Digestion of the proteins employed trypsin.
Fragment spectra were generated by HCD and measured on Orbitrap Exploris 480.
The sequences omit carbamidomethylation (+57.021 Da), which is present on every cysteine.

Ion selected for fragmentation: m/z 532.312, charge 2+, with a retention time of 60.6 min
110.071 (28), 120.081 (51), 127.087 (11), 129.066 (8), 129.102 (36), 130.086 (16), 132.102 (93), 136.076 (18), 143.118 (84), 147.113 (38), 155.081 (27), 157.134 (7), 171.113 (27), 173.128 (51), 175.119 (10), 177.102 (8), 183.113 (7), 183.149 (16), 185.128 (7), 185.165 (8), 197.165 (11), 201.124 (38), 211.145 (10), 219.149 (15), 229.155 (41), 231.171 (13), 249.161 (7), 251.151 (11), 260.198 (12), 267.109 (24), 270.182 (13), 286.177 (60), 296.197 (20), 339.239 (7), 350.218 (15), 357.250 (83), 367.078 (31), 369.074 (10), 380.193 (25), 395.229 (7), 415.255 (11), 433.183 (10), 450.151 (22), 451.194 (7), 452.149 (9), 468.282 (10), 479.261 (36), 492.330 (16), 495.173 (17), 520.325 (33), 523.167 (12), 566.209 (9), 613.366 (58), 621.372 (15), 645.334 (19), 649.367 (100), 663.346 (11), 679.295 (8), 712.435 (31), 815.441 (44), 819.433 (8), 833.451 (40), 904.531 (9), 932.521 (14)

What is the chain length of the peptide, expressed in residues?
Its length is 10 residues.

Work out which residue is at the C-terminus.
Leucine or isoleucine [L/I].

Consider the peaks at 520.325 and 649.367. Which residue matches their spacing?
With a residue mass of 129.043, glutamate (E) matches the gap of 129.042.

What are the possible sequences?
GIVLHEPSVL
Chance of being right: 99%
Not ruled out: none in contention

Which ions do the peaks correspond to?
{"y1+ +L": 132.102, "y2+ +V": 231.171, "y4+ +PS": 415.255, "b2+ +GI": 171.113, "b3+ +V": 270.182, "b5+ +LH": 520.325, "b6+ +E": 649.367, "b8+ +PS": 833.451, "b9+ +V": 932.521, "y6-H2O+": 663.346, "b8-H2O+": 815.441, "a2+": 143.118, "a5+": 492.330, "a6+": 621.372, "a9+": 904.531, "int VLH": 350.218, "int LHE": 380.193, "int HEPS": 451.194, "int VLHE": 479.261, "imm H": 110.071}

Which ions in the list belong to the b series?
b2, b3, b5, b6, b8 and b9.

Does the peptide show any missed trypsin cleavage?
No.

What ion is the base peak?
m/z 649.367 is due to b6+, that is, the first 6 residues (GIVLHE), charge 1+.